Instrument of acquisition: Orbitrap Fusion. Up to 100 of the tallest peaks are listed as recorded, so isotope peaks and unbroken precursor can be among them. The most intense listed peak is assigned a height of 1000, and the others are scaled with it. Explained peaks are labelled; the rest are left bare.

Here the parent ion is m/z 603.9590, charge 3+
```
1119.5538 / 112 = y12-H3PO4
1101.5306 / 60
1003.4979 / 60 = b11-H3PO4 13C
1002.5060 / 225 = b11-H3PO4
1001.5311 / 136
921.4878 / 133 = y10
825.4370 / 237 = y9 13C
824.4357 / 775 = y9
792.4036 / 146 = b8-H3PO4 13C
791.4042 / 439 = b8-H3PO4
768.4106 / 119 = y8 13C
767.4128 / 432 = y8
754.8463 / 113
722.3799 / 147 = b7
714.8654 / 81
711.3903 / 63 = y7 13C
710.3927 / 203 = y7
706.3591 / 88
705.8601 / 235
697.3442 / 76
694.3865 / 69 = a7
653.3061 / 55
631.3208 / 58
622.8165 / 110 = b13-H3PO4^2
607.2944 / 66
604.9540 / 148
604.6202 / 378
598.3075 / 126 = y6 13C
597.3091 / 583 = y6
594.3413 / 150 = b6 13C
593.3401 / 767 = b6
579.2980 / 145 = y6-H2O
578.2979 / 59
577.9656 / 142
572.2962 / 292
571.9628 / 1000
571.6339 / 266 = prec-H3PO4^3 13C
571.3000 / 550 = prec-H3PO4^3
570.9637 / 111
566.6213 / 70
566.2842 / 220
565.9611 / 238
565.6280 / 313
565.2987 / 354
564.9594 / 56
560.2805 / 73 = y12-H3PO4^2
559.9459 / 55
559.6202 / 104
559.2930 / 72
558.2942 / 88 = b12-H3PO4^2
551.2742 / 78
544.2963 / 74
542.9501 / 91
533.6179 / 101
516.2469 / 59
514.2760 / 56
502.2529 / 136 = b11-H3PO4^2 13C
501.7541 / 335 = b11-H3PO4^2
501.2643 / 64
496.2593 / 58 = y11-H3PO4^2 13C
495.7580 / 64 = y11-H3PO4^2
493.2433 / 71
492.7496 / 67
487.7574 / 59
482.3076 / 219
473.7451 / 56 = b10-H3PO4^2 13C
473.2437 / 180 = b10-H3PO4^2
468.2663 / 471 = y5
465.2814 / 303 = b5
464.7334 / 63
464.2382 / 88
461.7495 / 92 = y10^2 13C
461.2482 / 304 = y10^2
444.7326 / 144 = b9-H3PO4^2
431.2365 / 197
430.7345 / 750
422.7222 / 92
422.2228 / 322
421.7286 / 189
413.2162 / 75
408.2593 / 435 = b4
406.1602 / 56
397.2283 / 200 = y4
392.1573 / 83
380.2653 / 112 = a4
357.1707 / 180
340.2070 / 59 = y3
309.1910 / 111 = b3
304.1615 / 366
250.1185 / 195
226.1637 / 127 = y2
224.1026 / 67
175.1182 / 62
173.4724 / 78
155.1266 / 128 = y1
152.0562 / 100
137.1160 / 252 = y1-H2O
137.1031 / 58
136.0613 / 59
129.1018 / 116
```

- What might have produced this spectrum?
  R[+10.0083]AAVGQES[+79.9663]PGGLEAGNAK[+8.0142]
Estimated probability: 0.99

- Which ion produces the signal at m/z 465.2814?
  That peak, m/z 465.2814, is b5: the first 5 residues (RAAVG), charge 1+.

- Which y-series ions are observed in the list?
  y1, y2, y3, y4, y5, y6, y7, y8, y9 and y10.

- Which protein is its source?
  Sister chromatid cohesion protein PDS5 homolog A (PDS5A, Q29RF7), residues 1298 to 1315.

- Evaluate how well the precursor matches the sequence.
  The expected m/z is 603.9585, making the error +0.8 ppm.